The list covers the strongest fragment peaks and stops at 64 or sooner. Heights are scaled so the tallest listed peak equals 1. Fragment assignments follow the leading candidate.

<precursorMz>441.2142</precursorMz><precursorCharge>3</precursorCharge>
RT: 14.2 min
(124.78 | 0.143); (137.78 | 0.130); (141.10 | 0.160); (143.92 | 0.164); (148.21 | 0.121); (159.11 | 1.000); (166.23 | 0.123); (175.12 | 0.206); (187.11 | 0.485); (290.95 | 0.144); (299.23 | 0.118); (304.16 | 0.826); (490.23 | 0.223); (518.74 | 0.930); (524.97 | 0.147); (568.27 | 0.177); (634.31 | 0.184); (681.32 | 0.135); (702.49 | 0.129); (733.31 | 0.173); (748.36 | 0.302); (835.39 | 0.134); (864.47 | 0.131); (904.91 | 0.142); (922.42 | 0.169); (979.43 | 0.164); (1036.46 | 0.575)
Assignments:
175.12 → y1+
304.16 → y2+
634.31 → y5+
748.36 → y6+
835.39 → y7+
922.42 → y8+
979.43 → y9+
490.23 → y9++
1036.46 → y10+
518.74 → y10++
568.27 → y11++
187.11 → b2+
159.11 → a2+
Putative peptide: VSVGGSSNSKDER (high)
Modifications: none
Chemical formula: C51H88N18O23
Theoretical neutral mass: 1320.6270 Da
Backbone bonds with an ion: 9 of 12
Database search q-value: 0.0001
Protein match: Rab3 GTPase-activating protein catalytic subunit (AXG93_2016s1320, A0A176VVE6)
Organism: Marchantia polymorpha
Stretches of unproven order: V1-S2, S9-D11

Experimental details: Source organism: Marchantia polymorpha. The proteins underwent trypsin digestion. MS2 spectra: HCD, acquired on Orbitrap Exploris 480.